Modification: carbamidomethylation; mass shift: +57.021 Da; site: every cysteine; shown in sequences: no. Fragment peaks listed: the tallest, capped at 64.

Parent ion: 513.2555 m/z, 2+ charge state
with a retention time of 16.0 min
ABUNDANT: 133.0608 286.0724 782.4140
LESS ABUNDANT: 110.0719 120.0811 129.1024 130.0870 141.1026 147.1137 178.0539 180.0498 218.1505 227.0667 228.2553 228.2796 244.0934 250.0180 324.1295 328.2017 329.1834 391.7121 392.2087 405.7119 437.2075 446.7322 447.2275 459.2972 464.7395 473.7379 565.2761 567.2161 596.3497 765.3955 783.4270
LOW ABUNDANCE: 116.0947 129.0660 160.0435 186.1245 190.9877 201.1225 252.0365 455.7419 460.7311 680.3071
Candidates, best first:
1. DQGEHLQAK	almost certain, 99%
PTMs: none; Error: +2.6 ppm; Matched intensity: 45%; Bonds covered: 7 of 8; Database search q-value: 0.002; Measured neutral mass: 1024.496 Da; Order not shown by the fragments: G3-E4
Annotated peaks:
H immonium 110.0719
y1-H2O 129.1024
y1-NH3 130.0870
y1 147.1137
y2-NH3 201.1225
y2 218.1505
b2-NH3 227.0667
b2 244.0934
int GEH 324.1295
y3-H2O 328.2017
y3-NH3 329.1834
y7++ 391.7121
y8-H2O++ 446.7322
y8-NH3++ 447.2275
y8++ 455.7419
y4 459.2972
b5 567.2161
y5 596.3497
b6 680.3071
y7-NH3 765.3955
y7 782.4140

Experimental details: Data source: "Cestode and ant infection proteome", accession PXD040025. Sampled organism(s): Temnothorax nylanderi. Digestion: trypsin. Measured on Q Exactive HF (HCD).